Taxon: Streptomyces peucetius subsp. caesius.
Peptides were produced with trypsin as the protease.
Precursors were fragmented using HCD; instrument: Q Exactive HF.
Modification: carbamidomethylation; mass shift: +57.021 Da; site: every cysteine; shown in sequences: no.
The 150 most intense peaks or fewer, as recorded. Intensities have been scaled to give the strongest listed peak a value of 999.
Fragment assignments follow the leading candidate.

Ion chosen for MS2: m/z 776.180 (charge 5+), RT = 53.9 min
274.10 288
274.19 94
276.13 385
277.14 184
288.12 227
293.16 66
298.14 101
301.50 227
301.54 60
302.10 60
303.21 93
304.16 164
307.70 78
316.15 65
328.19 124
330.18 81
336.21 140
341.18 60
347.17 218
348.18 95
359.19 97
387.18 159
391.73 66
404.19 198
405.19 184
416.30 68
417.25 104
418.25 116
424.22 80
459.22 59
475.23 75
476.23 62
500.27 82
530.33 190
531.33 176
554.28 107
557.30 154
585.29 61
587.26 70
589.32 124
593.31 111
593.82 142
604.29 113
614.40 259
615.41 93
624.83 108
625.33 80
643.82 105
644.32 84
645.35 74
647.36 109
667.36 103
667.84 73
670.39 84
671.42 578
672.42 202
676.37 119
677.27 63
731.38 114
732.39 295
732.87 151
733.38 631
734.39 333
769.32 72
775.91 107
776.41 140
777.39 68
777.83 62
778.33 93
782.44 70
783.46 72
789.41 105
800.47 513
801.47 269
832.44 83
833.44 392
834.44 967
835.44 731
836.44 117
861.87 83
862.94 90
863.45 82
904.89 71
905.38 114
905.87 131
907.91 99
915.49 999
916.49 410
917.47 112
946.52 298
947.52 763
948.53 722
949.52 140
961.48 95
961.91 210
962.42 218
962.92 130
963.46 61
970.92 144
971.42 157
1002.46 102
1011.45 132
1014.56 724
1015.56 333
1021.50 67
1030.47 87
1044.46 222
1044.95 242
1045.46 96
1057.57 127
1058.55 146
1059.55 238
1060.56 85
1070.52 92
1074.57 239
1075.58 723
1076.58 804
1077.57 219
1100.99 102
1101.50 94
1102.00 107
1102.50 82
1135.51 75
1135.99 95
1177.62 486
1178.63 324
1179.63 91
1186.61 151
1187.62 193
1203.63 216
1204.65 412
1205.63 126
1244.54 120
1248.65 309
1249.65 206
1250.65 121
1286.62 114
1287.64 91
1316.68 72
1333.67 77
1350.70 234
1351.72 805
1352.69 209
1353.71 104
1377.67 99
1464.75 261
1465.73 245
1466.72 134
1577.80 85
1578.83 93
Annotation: 303.21 (y2); 416.30 (y3); 614.40 (y5); 307.70 (y5 2+); 671.42 (y6); 336.21 (y6 2+); 800.47 (y7); 915.49 (y8); 1014.56 (y9); 589.32 (y10 2+); 1248.65 (y11); 624.83 (y11 2+); 1464.75 (y13); 732.87 (y13 2+); 1577.80 (y14); 789.41 (y14 2+); 862.94 (y15 2+); 733.38 (y20 3+); 328.19 (b3); 670.39 (b7); 1177.62 (b12); 782.44 (y7-H2O); 391.73 (y7-H2O 2+); 1011.45 (b20-H2O 2+); 274.10 (int(DSA)); 288.12 (int(SEA)); 298.14 (int(LDS-H2O)); 316.15 (int(LDS)); 359.19 (int(ASSL)); 615.41 (y5 M+1); 625.33 (y11 2+ M+1); 801.47 (y7 M+1); 863.45 (y15 2+ M+1); 916.49 (y8 M+1); 1015.56 (y9 M+1); 1178.63 (b12 M+1); 1179.63 (b12 M+2); 1249.65 (y11 M+1); 1250.65 (y11 M+2)
Proposed sequence: VLDSAIANAAHNYDHSDASSLFISEAYVDEGPTLKR (90%)
Mods: none | Elemental formula: C169H258N46O59 | Monoisotopic mass: 3875.8602 Da | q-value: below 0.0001 | Protein match: Large ribosomal subunit protein uL22 (rplV, A0ABY6IHZ5) | Measured neutral mass: 3875.864 Da | Residues whose order the peaks leave open: V1-D3, S4-A7, N8-N12, Y13-S16, D17-L21, S24-E25, P32-T33, K35-R36
Probable co-eluting peptide: AQFQQLTSDLLER, charge 2, m/z 774.91; its peaks: 304.16 (y2); 347.17 (b3); 417.25 (y3); 475.23 (b4); 530.33 (y4); 645.35 (y5); 732.39 (y6); 833.44 (y7); 946.52 (y8)